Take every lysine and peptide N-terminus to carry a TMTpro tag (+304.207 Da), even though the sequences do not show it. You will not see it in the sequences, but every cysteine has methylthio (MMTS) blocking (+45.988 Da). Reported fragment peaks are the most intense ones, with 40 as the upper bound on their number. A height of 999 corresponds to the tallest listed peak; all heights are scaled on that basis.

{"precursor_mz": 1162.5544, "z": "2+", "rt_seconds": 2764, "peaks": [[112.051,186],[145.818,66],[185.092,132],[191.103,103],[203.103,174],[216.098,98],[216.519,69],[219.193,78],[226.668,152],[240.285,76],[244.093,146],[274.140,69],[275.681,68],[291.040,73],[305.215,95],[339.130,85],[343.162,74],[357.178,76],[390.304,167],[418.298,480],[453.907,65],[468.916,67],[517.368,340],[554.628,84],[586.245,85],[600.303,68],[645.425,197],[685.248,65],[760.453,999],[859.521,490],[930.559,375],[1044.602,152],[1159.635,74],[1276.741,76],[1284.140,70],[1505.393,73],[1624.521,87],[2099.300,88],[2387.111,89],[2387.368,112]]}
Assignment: LVQDVANNTNEEAGDGTTTA
Est. probability: 0.90
Modified residues: only the fixed ones; Monoisotopic mass: 2323.1100 Da; Precursor error: -6.8 ppm; Matched intensity: 67%; Source protein: 60 kDa heat shock protein, mitochondrial (HSPD1, P10809); Protein's organism: Homo sapiens; Order not fixed by the main ion series: N8-T18, T19-A20
Peaks accounted for: b4 = 760.453; b5 = 859.521; b1 = 418.298; b6 = 930.559; b2 = 517.368; b3 = 645.425; internal-TT = 203.103; a1 = 390.304; b7 = 1044.602; internal-QD = 244.093; internal-TT-18 = 185.092; y2 = 191.103; internal-NT = 216.098; tag ion = 305.215; internal-VQD = 343.162; y3-18 = 274.140

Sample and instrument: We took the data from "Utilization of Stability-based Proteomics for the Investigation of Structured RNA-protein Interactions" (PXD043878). Sample origin: Homo sapiens. Sample details: strain: LNCaP; material: nuclear lysate. Enzyme: trypsin. For these measurements the instrument was Orbitrap Exploris 480 and fragmentation was done by HCD.